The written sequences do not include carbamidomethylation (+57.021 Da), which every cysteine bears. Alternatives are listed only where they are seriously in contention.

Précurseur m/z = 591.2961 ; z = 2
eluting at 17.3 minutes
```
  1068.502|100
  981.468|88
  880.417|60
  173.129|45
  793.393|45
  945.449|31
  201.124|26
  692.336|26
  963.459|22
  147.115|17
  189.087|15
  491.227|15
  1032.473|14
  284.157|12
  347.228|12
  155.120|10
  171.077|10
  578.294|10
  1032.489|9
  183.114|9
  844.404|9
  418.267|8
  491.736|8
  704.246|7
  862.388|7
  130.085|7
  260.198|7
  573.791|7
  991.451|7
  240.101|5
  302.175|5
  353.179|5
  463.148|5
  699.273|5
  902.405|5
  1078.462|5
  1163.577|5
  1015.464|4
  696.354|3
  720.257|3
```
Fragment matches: y1 +K = 147.115 | y2 +I = 260.198 | y3 +S = 347.228 | y4 +A = 418.267 | y5 +C = 578.294 | y6 +N = 692.336 | y7 +T = 793.393 | y8 +S = 880.417 | y9 +T = 981.468 | y10 +S = 1068.502 | b2 +IS = 201.124 | b3 +T = 302.175 | y1-NH3 = 130.085 | y9-H2O = 963.459 | b2-H2O = 183.114 | b3-H2O = 284.157 | a2 = 173.129 | internal-ST-H2O = 171.077 | internal-ST = 189.087
Plausible peptides:
- ISTSTNCASIK (confidence 99%)
Formula: C47H84N14O19S | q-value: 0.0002 | Protein match: Non-specific lipid-transfer protein (LOC101492632, A0A1S2Z3T1) | Protein positions: 105-115 | Precursor neutral mass: 1180.578 Da

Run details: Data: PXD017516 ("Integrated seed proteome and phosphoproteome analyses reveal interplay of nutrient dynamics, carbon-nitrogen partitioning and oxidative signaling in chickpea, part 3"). The specimen is from Cicer arietinum. The sample: material: seed; extract: TiO2 phosphopeptide enrichment. Enzyme: trypsin. Instrument: TripleTOF 6600.